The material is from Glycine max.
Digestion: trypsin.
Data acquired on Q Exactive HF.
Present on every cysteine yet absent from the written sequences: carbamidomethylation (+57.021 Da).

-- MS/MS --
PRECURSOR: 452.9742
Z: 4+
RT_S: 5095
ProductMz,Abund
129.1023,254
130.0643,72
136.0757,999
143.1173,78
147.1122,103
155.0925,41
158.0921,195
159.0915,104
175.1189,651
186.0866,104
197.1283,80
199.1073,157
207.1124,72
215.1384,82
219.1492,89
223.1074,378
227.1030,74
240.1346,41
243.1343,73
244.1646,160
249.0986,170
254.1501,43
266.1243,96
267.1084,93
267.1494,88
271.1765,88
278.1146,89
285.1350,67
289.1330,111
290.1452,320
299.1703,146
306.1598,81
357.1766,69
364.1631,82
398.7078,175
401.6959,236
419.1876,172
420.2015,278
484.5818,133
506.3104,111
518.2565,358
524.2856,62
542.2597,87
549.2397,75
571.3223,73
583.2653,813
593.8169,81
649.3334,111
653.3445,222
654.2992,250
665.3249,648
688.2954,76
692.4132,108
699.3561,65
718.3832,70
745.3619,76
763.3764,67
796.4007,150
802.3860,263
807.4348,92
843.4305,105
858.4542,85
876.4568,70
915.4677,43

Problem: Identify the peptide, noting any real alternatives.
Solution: MPEHQGLTLHFVEDR
Conf.: very strong
Lower-ranked matches: none close

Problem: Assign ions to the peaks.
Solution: 158.0921 [y1-NH3+]; 175.1189 [y1+]; 290.1452 [y2+]; 299.1703 [int QGL]; 364.1631 [int PEH]; 401.6959 [y6++]; 419.1876 [y3+]; 484.5818 [y12+++]; 518.2565 [y4+]; 549.2397 [int PEHQG]; 593.8169 [y10++]; 649.3334 [y11-NH3++]; 665.3249 [y5+]; 802.3860 [y6+]; 915.4677 [y7+]

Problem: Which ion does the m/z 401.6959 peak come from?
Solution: m/z 401.6959 is y6++: the last 6 residues (HFVEDR), charge 2+.

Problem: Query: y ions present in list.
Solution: y1, y2, y3, y4, y5, y6, y7, y10 and y12.

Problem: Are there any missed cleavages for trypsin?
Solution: It has none.

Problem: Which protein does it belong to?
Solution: Uncharacterized protein (GLYMA_18G234300, A0A0R0FDI4), residues 201 to 215 (other genes whose proteins hold it: 2).